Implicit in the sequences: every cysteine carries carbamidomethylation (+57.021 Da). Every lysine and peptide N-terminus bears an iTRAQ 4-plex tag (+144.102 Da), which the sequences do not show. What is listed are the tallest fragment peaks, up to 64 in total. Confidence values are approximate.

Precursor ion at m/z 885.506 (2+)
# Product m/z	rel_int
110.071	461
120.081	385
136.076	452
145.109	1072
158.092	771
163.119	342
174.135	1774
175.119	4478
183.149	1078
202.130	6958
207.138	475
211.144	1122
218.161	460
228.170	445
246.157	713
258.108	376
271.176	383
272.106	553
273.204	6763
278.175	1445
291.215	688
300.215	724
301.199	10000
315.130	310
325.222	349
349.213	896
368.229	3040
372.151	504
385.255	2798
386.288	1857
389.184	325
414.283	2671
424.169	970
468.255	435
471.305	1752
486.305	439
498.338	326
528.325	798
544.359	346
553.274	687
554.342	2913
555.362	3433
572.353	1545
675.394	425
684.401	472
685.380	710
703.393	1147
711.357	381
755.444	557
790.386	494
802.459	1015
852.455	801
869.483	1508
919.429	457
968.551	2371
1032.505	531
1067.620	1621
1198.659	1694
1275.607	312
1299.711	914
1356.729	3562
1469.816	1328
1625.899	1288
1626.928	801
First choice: GVIGTMVVNAEGIPIR - 99%
Modifications: only the fixed ones | Monoisotopic mass: 1768.9991 Da | Backbone bonds with an ion: 14 of 15 | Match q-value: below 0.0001 | Source protein: Dynein light chain roadblock-type 2 (Dynlrb2, Q9DAJ5) | Protein positions: 16-31 | Measured neutral mass: 1768.997 Da
Labelled peaks:
ion	m/z
y1 +R	175.12
y3 +PI	385.26
y4 +I	498.34
y5 +G	555.36
y6 +E	684.40
y7 +A	755.44
y8 +N	869.48
y9 +V	968.55
y10 +V	1067.62
y11 +M	1198.66
y12 +T	1299.71
y13 +G	1356.73
y14 +I	1469.82
b1 +G	202.13
b2 +V	301.20
b3 +I	414.28
b4 +G	471.31
b5 +T	572.35
b6 +M	703.39
b7 +V	802.46
y1-17	158.09
y2-17	271.18
y3-17	368.23
y8-17	852.46
b5-18	554.34
b6-18	685.38
a1	174.14
a2	273.20
a3	386.29
a5	544.36
a6	675.39
internal IP-28	183.15
internal IP	211.14
internal AEG	258.11
internal NAE	315.13
internal NAEG	372.15
internal GTMV	389.18
tag ion	145.11

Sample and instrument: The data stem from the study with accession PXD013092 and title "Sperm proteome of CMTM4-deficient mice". The sample originates from Mus musculus. Recorded for this sample: material: sperm; itraq mix: Cmtm4 knockout and wild type. Cleavage enzyme: trypsin. Spectrometer: Q Exactive.